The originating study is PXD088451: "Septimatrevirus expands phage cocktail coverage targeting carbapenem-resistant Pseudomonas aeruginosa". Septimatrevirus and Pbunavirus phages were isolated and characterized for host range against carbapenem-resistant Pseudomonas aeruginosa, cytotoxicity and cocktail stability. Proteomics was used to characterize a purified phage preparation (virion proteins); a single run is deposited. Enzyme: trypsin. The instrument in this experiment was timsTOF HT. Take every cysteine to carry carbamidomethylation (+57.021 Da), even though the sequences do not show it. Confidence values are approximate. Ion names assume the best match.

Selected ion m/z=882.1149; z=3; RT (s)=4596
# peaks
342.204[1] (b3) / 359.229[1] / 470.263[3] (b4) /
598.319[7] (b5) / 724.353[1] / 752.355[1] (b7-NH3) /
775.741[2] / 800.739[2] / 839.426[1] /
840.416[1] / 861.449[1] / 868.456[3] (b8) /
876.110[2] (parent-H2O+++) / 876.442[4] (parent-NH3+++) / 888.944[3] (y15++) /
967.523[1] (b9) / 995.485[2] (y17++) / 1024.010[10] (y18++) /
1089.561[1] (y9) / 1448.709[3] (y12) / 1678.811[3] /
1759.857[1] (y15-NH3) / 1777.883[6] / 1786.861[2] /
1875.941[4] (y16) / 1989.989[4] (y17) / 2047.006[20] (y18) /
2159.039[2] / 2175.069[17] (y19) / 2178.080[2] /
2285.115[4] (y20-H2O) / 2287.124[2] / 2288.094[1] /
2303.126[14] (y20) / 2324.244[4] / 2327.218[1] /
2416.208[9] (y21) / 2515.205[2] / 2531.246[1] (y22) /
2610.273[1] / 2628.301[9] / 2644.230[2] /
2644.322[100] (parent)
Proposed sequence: IDIQQGNVVTQDMIDQLRPGM(ox)TR
Match probability: 0.75
Also possible: IDIQQGNVVTQDM(ox)IDQLRPGMTR 0.25
Observed mass: 2643.323 Da